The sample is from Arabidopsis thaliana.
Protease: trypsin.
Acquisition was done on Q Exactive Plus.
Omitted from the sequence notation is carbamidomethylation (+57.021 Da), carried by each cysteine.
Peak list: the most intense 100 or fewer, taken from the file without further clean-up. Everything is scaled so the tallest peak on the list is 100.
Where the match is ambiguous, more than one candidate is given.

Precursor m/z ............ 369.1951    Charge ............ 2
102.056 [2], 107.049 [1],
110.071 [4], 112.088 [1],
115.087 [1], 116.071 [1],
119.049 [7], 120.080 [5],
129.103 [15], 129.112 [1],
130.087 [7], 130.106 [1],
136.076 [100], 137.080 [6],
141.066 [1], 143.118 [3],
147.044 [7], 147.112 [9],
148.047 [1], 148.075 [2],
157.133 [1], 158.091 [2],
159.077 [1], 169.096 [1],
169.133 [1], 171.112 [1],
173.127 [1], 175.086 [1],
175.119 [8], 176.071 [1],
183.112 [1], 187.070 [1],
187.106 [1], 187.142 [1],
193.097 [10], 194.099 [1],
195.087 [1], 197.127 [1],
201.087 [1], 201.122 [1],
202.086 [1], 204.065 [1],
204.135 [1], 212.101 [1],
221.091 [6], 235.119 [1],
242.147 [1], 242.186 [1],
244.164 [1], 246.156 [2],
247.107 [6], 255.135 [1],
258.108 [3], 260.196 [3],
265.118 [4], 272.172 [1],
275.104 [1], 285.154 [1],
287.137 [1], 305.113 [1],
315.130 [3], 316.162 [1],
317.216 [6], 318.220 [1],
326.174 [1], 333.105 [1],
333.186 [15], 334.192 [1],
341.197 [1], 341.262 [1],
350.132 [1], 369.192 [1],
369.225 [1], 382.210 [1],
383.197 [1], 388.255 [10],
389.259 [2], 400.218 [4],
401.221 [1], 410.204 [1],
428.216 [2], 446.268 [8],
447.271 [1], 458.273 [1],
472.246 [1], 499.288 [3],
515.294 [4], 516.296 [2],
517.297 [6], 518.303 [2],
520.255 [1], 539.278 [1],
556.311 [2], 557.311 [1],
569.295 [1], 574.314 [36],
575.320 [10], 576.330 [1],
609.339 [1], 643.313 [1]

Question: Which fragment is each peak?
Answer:
| m/z | ion |
|---|---|
| 102.06 | E immonium |
| 129.10 | y1-H2O |
| 130.09 | y1-NH3 |
| 130.11 | y1-H2O 13C |
| 136.08 | Y immonium |
| 137.08 | Y immonium 13C |
| 143.12 | int. GL-CO |
| 147.11 | y1 |
| 159.08 | int. GE-CO |
| 171.11 | int. GL |
| 187.07 | int. GE |
| 193.10 | a2 |
| 194.10 | a2 13C |
| 201.09 | int. EA |
| 221.09 | b2 |
| 242.15 | int. AGL |
| 242.19 | y2-H2O |
| 258.11 | int. GEA |
| 260.20 | y2 |
| 315.13 | int. GEAG |
| 317.22 | y3 |
| 318.22 | y3 13C |
| 350.13 | b3 |
| 369.19 | p++ |
| 388.26 | y4 |
| 389.26 | y4 13C |
| 499.29 | y5-H2O |
| 517.30 | y5 |
| 518.30 | y5 13C |
| 556.31 | y6-H2O |
| 557.31 | y6-H2O 13C |
| 574.31 | y6 |
| 575.32 | y6 13C |

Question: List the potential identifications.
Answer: YGEAGLK (confidence 99%)

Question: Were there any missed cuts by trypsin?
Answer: No, none.

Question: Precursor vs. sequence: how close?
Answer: The computed m/z is 369.1951; the error is therefore +0.1 ppm.

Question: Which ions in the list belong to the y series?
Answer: y1, y2, y3, y4, y5 and y6.

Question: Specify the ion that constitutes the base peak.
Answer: mz=136.076; ion=Y immonium; description=the immonium ion of tyrosine